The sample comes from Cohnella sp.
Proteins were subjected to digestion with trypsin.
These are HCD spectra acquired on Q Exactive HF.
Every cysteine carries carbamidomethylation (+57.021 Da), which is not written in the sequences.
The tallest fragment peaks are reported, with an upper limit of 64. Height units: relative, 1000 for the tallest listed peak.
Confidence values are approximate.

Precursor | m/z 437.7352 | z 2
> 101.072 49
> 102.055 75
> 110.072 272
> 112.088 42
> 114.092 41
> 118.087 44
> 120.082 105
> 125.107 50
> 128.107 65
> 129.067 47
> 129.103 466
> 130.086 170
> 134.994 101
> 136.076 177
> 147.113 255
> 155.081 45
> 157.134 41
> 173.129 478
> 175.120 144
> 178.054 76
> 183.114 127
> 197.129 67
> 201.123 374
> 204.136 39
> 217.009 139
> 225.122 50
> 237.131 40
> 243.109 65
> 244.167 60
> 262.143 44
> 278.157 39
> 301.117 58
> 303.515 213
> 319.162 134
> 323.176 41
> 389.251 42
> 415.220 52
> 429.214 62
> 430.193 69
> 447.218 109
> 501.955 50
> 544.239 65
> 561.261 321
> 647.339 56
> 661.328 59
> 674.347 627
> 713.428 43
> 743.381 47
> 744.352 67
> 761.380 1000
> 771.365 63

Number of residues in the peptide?
8 residues.

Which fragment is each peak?
147.11 y1 +K; 262.14 y2 +D; 319.16 y3 +G; 447.22 y4 +Q; 561.26 y5 +N; 674.35 y6 +L; 761.38 y7 +S; 201.12 b2 +LS; 129.10 y1-H2O; 130.09 y1-NH3; 430.19 y4-NH3; 544.24 y5-NH3; 744.35 y7-NH3; 183.11 b2-H2O; 173.13 a2; 243.11 internal-NQ; 301.12 internal-QGD; 101.07 imm(Q)

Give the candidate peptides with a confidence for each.
1. LSLNQGDK (confidence 0.99)

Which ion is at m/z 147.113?
The ion observed at m/z 147.113 is y1. It represents the last residue (K), charge 1+.

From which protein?
Cadherin-like beta sandwich domain-containing protein (KB449_35385, A0ABT6TTS6, Cohnella hashimotonis), residues 62 to 69 (not unique: other genes encoding it, 2).

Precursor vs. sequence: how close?
Error in ppm: +0.3 (calculated m/z 437.7351).